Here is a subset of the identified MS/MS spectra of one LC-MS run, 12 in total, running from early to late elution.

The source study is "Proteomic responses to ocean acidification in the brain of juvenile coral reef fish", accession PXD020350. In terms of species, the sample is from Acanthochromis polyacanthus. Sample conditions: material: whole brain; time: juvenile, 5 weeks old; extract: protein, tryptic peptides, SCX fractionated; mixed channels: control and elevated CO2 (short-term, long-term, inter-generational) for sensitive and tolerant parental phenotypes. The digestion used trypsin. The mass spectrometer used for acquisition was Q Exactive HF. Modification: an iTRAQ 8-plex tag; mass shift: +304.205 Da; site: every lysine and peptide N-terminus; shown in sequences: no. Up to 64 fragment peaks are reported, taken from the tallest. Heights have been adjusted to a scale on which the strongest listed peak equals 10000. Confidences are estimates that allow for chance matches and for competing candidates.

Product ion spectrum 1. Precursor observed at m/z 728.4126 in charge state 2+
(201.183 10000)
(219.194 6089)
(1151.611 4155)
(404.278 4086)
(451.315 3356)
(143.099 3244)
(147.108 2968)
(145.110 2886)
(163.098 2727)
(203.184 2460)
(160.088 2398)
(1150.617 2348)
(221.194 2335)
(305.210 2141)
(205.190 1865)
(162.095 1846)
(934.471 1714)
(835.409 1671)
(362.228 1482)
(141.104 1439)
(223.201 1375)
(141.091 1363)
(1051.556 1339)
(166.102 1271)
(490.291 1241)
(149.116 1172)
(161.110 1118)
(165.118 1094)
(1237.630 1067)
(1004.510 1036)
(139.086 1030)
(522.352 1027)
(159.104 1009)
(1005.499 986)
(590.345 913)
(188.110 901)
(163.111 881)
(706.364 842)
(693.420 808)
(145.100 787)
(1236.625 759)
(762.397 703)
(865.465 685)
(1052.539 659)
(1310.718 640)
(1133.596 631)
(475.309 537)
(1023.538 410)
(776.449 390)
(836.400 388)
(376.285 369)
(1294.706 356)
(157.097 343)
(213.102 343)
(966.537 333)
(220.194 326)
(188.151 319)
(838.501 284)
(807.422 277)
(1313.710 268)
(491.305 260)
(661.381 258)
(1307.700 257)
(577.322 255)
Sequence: GQSEEVAK
Estimated probability: 90%
Modified residues: only the fixed ones; Share of listed intensity explained: 16%
Explained peaks: y1 at 451.315, y2 at 522.352, y6 at 966.537, b1 at 362.228, b2 at 490.291, b3 at 577.322, b4 at 706.364, b5 at 835.409, b6 at 934.471, b7 at 1005.499, intact tag at 305.210

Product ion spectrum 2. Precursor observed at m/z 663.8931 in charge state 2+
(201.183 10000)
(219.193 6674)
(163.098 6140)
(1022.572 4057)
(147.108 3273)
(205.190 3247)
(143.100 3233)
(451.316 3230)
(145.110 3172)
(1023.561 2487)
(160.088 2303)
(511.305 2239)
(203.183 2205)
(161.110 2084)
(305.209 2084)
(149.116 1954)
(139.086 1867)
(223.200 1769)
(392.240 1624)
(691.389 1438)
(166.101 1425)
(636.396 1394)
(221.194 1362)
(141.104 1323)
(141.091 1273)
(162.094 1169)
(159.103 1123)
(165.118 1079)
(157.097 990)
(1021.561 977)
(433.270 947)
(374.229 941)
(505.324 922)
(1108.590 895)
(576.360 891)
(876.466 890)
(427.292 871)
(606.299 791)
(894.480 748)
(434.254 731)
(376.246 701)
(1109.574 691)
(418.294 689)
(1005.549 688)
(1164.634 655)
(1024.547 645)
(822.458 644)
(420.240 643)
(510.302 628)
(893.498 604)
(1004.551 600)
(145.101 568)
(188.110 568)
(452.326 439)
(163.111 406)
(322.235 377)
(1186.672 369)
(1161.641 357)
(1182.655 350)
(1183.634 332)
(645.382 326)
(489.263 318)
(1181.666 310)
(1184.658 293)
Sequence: SLADGQK
Estimated probability: 90%
Modified residues: only the fixed ones; Share of listed intensity explained: 13%; Protein: Secretogranin-3 (A0A3Q1GQA9); Residues: 89-95
Explained peaks: y1 at 451.316, y3 at 636.396, y5 at 822.458, b1 at 392.240, b2 at 505.324, b3 at 576.360, b4 at 691.389, b6 at 876.466, intact tag at 305.209

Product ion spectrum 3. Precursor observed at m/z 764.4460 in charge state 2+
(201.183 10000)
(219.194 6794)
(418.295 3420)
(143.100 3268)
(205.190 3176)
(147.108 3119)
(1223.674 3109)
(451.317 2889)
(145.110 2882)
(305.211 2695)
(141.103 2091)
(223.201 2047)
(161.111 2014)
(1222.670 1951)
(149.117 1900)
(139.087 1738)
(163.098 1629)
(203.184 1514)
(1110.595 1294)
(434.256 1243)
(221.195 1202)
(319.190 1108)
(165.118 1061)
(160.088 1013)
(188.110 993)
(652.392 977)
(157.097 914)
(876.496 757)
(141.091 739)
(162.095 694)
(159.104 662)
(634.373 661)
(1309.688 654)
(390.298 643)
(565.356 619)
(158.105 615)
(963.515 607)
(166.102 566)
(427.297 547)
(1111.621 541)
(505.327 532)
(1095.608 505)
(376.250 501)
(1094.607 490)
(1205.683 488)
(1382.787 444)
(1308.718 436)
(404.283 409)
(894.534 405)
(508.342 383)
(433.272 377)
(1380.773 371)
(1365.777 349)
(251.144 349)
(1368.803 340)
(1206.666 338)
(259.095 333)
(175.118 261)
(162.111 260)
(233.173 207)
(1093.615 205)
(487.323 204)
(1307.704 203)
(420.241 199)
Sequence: ISEELSGGK
Estimated probability: 99%
Modified residues: only the fixed ones; Share of listed intensity explained: 19%; Protein: Actin-related protein 3 (A0A3Q1F841); Residues: 349-357
Explained peaks: y1 at 451.317, y2 at 508.342, y3 at 565.356, y4 at 652.392, y8 at 1110.595, b1 at 418.295, b2 at 505.327, b3 at 634.373, b5 at 876.496, b6 at 963.515, b2-H2O at 487.323, a1 at 390.298, intact tag at 305.211

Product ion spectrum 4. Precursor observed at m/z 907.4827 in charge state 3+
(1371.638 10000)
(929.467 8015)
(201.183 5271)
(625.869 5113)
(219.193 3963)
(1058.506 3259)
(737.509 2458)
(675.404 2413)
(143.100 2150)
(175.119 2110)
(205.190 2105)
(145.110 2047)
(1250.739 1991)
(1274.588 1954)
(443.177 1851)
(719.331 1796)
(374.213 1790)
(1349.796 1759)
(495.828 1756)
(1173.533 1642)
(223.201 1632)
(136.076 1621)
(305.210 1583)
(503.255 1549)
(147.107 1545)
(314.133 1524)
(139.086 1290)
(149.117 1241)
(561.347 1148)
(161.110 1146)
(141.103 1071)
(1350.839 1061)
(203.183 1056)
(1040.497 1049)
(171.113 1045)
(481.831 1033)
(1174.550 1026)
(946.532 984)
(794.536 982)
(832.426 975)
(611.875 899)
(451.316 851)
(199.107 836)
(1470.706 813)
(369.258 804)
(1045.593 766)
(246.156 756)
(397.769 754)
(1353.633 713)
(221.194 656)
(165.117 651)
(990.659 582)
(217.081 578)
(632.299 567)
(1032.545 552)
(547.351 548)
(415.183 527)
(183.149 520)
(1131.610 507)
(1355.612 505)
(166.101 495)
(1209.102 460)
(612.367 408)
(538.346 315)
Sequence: KGPVMEVPTDEPLSEEQAR
Estimated probability: 99%
Modified residues: only the fixed ones; Share of listed intensity explained: 62%
Explained peaks: y1 at 175.119, y2 at 246.156, y3 at 374.213, y4 at 503.255, y5 at 632.299, y6 at 719.331, y7 at 832.426, y8 at 929.467, y9 at 1058.506, y10 at 1173.533, y11 at 1274.588, y12 at 1371.638, y13 at 1470.706, b1 at 737.509, b1++ at 369.258, b2 at 794.536, b2++ at 397.769, b4 at 990.659, b4++ at 495.828, b5++ at 561.347, b6 at 1250.739, b6++ at 625.869, b7 at 1349.796, b7++ at 675.404, y9-H2O at 1040.497, y12-H2O at 1353.633, int(PT-CO) at 171.113, int(PT) at 199.107, int(TD) at 217.081, int(PTD) at 314.133, int(PTDE) at 443.177, intact tag at 305.210

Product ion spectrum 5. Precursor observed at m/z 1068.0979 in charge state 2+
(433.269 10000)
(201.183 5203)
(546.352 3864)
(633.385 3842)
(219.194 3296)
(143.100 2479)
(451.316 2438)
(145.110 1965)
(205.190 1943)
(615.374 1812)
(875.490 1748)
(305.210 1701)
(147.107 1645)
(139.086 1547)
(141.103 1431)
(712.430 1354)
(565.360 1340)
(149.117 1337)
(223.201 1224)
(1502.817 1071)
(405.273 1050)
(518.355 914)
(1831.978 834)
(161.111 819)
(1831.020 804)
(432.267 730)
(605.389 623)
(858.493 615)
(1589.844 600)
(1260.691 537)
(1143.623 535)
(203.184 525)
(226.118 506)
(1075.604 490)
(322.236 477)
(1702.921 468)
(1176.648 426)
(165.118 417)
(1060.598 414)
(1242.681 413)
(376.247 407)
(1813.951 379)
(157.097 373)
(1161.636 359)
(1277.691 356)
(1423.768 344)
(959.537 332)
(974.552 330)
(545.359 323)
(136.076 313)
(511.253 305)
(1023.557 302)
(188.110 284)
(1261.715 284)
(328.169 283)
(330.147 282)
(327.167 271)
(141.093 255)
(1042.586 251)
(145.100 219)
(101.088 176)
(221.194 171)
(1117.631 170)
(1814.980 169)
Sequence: QISPQTTTVYFNK
Estimated probability: 99%
Modified residues: only the fixed ones; Share of listed intensity explained: 56%; Protein: Sidoreflexin (A0A3Q1GE95); Residues: 344-356
Explained peaks: y1 at 451.316, y2 at 565.360, y3 at 712.430, y4 at 875.490, y5 at 974.552, y6 at 1075.604, y7 at 1176.648, y8 at 1277.691, y10 at 1502.817, y11 at 1589.844, y12 at 1702.921, b1 at 433.269, b2 at 546.352, b3 at 633.385, b5 at 858.493, b6 at 959.537, b7 at 1060.598, b8 at 1161.636, b9 at 1260.691, b10 at 1423.768, b3-H2O at 615.374, b7-H2O at 1042.586, b8-H2O at 1143.623, b9-H2O at 1242.681, a1 at 405.273, a2 at 518.355, a3 at 605.389, int(PQ) at 226.118, int(PQT) at 327.167, int(TVYF) at 511.253, Imm-Y at 136.076, intact tag at 305.210

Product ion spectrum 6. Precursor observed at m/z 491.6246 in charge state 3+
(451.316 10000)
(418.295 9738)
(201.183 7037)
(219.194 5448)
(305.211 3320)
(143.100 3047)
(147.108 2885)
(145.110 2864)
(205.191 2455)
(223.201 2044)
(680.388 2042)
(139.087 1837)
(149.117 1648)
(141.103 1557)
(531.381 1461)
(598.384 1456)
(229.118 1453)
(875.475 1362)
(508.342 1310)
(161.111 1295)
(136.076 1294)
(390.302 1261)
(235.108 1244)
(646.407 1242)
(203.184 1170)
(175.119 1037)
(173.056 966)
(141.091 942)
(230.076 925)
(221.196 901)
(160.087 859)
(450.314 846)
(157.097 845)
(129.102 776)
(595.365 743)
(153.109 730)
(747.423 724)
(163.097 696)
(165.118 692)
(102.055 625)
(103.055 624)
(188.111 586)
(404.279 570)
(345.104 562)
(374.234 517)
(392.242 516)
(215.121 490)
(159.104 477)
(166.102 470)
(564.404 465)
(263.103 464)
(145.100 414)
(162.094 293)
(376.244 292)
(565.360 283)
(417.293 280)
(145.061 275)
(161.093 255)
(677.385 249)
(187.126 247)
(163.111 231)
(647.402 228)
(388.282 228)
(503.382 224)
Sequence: LLDGGDFK
Estimated probability: 99%
Modified residues: only the fixed ones; Share of listed intensity explained: 34%
Explained peaks: y1 at 451.316, y2 at 598.384, b1 at 418.295, b2 at 531.381, b3 at 646.407, b6 at 875.475, a1 at 390.302, a2 at 503.382, int(DGG) at 230.076, int(DGGD) at 345.104, intact tag at 305.211

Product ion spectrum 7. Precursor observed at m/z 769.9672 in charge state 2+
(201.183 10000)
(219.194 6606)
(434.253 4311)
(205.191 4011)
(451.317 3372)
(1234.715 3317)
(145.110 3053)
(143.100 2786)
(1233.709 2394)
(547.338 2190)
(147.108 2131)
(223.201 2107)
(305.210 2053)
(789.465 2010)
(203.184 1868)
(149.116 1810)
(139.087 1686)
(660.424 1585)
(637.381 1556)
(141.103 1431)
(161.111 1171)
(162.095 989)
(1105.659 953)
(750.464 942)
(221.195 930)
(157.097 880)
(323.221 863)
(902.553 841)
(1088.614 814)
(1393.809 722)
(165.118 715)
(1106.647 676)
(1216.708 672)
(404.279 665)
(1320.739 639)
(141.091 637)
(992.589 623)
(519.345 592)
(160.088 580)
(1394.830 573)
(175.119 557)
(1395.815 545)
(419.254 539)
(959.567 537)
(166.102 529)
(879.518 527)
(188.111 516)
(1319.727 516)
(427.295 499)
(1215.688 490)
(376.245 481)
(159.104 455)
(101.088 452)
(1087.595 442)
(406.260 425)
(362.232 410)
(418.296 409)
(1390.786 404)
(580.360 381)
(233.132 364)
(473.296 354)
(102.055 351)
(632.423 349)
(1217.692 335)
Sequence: ELLELGEK
Estimated probability: 99%
Modified residues: only the fixed ones; Share of listed intensity explained: 27%; Protein: Fumarylacetoacetate hydrolase domain containing 2A (A0A3Q1FR34); Residues: 77-84
Explained peaks: y1 at 451.317, y2 at 580.360, y3 at 637.381, y4 at 750.464, y5 at 879.518, y6 at 992.589, b1 at 434.253, b2 at 547.338, b3 at 660.424, b4 at 789.465, b5 at 902.553, b6 at 959.567, b7 at 1088.614, a1 at 406.260, a2 at 519.345, a3 at 632.423, Imm-E at 102.055, intact tag at 305.210

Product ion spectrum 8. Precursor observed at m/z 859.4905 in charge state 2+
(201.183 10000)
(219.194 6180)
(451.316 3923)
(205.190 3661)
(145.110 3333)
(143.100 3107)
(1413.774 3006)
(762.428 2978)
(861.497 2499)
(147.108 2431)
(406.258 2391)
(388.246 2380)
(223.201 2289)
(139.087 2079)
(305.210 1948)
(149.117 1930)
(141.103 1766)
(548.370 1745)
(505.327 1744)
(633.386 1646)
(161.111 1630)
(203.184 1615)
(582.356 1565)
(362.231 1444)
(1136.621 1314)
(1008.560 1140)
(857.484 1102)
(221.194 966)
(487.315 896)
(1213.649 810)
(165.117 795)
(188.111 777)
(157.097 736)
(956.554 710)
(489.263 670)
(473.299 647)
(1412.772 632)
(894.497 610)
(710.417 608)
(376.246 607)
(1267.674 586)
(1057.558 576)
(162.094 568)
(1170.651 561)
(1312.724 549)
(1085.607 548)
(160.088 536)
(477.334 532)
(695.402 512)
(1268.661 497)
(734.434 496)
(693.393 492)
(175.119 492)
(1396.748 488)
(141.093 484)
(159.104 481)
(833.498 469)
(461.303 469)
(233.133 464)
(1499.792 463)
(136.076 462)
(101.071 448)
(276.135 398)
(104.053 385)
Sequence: TVQEVFQMK
Estimated probability: 99%
Modified residues: only the fixed ones; Share of listed intensity explained: 32%; Protein: glutathione transferase (A0A3Q1ECN0); Residues: 211-219
Explained peaks: y1 at 451.316, y2 at 582.356, y3 at 710.417, y4 at 857.484, y5 at 956.554, y6 at 1085.607, y7 at 1213.649, y8 at 1312.724, b1 at 406.258, b2 at 505.327, b3 at 633.386, b4 at 762.428, b5 at 861.497, b6 at 1008.560, b7 at 1136.621, b8 at 1267.674, y3-NH3 at 693.393, b2-H2O at 487.315, a2 at 477.334, a4 at 734.434, a5 at 833.498, Imm-Q at 101.071, Imm-M at 104.053, intact tag at 305.210

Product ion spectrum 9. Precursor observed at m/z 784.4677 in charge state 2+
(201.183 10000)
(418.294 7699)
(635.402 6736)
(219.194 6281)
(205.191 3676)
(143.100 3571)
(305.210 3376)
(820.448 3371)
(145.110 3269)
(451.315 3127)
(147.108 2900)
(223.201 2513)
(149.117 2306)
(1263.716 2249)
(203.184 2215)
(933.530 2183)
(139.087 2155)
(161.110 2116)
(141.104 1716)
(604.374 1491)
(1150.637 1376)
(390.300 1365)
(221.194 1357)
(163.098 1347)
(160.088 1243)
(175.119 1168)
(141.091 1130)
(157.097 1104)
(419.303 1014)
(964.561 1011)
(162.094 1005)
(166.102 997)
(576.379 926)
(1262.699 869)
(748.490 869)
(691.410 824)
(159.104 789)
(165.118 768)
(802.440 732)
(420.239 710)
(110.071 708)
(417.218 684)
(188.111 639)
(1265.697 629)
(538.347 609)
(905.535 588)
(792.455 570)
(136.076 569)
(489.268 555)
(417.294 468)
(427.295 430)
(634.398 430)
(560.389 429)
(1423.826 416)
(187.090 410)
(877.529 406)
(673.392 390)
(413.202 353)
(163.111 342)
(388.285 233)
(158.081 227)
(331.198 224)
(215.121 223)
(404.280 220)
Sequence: LWSEIPSK
Estimated probability: 99%
Modified residues: only the fixed ones; Share of listed intensity explained: 36%; Protein: Inositol 1,4,5-trisphosphate receptor (A0A3Q1GDH2); Residues: 803-810
Explained peaks: y1 at 451.315, y2 at 538.347, y3 at 635.402, y4 at 748.490, y5 at 877.529, y6 at 964.561, y7 at 1150.637, b1 at 418.294, b2 at 604.374, b3 at 691.410, b4 at 820.448, b5 at 933.530, b3-H2O at 673.392, b4-H2O at 802.440, a1 at 390.300, a2 at 576.379, a4 at 792.455, a5 at 905.535, intact tag at 305.210

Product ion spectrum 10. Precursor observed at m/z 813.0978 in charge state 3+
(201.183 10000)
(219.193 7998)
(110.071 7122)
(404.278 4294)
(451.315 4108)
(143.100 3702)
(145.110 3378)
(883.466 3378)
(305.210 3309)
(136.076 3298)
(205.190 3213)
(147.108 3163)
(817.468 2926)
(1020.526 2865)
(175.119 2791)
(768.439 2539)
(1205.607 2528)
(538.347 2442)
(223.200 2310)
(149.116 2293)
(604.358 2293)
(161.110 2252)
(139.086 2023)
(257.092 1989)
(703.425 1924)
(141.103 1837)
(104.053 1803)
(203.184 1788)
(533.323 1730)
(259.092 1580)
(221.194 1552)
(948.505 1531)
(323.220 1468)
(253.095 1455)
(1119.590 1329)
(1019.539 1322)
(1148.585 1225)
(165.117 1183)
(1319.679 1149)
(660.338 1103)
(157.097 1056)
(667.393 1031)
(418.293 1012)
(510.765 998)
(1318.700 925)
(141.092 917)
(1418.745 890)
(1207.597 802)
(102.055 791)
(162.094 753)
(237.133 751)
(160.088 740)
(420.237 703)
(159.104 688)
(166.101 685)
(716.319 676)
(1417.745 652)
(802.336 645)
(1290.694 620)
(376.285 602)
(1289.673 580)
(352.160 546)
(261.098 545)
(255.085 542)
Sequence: VEAVNMAEGIVHDTESK
Estimated probability: 99%
Modified residues: only the fixed ones; Share of listed intensity explained: 43%; Protein: Heat shock protein 9 (A0A3Q1F587); Residues: 522-538
Explained peaks: y1 at 451.315, y2 at 538.347, y3 at 667.393, y4 at 768.439, y5 at 883.466, y6 at 1020.526, y6++ at 510.765, y7 at 1119.590, y10 at 1418.745, b1 at 404.278, b2 at 533.323, b3 at 604.358, b4 at 703.425, b5 at 817.468, b6 at 948.505, b7 at 1019.539, b8 at 1148.585, b9 at 1205.607, b10 at 1318.700, b11 at 1417.745, a1 at 376.285, a10 at 1290.694, int(VHD) at 352.160, Imm-E at 102.055, Imm-M at 104.053, Imm-H at 110.071, intact tag at 305.210

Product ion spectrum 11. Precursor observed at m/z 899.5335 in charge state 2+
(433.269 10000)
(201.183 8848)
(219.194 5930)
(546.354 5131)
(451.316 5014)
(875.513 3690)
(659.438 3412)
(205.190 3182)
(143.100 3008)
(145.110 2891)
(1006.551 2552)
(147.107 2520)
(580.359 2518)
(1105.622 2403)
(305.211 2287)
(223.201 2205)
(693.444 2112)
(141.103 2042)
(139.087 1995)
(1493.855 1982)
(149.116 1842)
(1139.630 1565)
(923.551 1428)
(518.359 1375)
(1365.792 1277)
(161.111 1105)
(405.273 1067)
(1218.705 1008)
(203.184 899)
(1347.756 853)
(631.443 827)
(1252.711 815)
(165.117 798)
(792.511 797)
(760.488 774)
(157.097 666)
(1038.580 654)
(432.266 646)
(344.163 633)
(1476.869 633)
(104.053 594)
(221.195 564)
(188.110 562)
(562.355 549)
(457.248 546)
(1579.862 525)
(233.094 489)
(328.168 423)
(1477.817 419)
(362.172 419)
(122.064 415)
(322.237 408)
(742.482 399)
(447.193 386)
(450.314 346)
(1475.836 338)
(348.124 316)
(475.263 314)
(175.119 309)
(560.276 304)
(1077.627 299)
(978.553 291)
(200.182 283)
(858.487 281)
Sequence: QLITDMVIEK
Estimated probability: 99%
Modified residues: only the fixed ones; Share of listed intensity explained: 53%; Protein: Synapsin-1 (A0A3Q1EWT8); Residues: 392-401
Explained peaks: y1 at 451.316, y2 at 580.359, y3 at 693.444, y4 at 792.511, y5 at 923.551, y6 at 1038.580, y7 at 1139.630, y8 at 1252.711, y9 at 1365.792, b1 at 433.269, b2 at 546.354, b3 at 659.438, b4 at 760.488, b5 at 875.513, b6 at 1006.551, b7 at 1105.622, b8 at 1218.705, b9 at 1347.756, y2-H2O at 562.355, b4-H2O at 742.482, b5-NH3 at 858.487, a1 at 405.273, a2 at 518.359, a3 at 631.443, a6 at 978.553, a7 at 1077.627, int(TDM) at 348.124, int(TDMV) at 447.193, Imm-M at 104.053, intact tag at 305.211

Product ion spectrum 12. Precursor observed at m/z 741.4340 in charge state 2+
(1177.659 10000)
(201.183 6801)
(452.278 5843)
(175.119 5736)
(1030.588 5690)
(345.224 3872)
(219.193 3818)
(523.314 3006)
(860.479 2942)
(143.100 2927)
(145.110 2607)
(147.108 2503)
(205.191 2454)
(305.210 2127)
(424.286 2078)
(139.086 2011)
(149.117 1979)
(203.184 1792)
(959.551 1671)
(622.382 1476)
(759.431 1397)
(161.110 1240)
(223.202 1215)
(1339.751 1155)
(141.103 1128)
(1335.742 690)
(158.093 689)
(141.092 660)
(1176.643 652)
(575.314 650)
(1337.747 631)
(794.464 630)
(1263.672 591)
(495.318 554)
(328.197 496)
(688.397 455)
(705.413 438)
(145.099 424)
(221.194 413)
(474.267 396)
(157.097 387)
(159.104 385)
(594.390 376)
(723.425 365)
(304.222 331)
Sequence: FAVTALTEGLR
Estimated probability: 99%
Modified residues: only the fixed ones; Share of listed intensity explained: 47%
Explained peaks: y1 at 175.119, y3 at 345.224, y4 at 474.267, y5 at 575.314, y6 at 688.397, y7 at 759.431, y8 at 860.479, y9 at 959.551, y10 at 1030.588, b1 at 452.278, b2 at 523.314, b3 at 622.382, b4 at 723.425, b5 at 794.464, y1-NH3 at 158.093, y3-NH3 at 328.197, b4-H2O at 705.413, b9-H2O at 1176.643, a1 at 424.286, a2 at 495.318, a3 at 594.390, intact tag at 305.210